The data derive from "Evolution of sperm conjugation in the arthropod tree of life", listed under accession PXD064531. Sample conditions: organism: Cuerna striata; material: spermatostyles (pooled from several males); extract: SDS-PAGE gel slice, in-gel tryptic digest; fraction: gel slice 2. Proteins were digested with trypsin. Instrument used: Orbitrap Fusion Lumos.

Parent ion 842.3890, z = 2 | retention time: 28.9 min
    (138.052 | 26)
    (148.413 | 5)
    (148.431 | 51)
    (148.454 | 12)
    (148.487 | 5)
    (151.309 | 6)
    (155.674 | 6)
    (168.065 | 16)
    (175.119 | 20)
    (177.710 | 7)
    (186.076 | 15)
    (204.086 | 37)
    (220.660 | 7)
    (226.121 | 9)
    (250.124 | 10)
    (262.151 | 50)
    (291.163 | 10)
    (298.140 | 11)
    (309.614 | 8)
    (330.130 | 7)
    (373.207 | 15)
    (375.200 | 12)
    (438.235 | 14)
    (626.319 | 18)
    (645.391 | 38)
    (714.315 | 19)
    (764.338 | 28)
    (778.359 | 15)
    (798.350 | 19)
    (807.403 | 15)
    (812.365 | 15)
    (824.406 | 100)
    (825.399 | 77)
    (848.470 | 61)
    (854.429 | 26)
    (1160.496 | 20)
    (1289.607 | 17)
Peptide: none found